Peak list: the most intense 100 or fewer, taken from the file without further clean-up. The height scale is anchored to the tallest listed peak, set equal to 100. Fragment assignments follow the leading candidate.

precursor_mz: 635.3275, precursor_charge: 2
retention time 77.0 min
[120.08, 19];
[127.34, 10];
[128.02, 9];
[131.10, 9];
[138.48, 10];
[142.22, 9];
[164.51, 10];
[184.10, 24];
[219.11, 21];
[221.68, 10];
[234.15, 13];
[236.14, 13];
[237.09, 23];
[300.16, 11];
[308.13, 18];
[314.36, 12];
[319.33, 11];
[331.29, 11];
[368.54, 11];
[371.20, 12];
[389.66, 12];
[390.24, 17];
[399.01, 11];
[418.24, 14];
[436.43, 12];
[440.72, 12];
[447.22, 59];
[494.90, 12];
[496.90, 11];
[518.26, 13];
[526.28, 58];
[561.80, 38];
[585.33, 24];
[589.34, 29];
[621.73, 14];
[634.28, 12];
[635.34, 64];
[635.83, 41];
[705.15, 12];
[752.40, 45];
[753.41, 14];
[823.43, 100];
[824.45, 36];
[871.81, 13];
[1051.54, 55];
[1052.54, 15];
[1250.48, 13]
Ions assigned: y2 (234.15), y4 (390.24), y6 (589.34), y7 (752.40), y8 (823.43), y9 (1051.54), y9++ (526.28), y10++ (561.80), b2 (219.11), b3 (447.22), b4 (518.26), imm F (120.08), y7 M+1 (753.41), y9 M+1 (1052.54)
Possible identities:
  FAK(+100.02)AYAQGVSK | 0.99
Modifications: succinylation on K3
Chemical formula: C58H88N14O18
Calculated mass: 1268.6401 Da
Precursor error: +0.3 ppm
Cleavages seen: 7 of 10
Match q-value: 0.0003
Species: Saccharomyces cerevisiae
Neutral mass: 1268.640 Da
Stretches of unproven order: A6-Q7, G8-V9, S10-K11

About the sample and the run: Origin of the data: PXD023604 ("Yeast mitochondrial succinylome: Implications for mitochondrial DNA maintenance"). Sample species: Saccharomyces cerevisiae. The study maps lysine succinylation of proteins in purified mitochondria of Saccharomyces cerevisiae. Mitoplasts from wild type and an LSC1 deletion strain (succinyl-CoA ligase subunit) were analysed in biological triplicates, with anti-succinyllysine enrichment and a protein background aliquot. Experimental condition: material: mitochondria (mitoplasts); genotype: wild type; extract: anti-succinyllysine enrichment. Digestion protease: trypsin. MS instrument: LTQ Orbitrap Elite | fragmentation: HCD.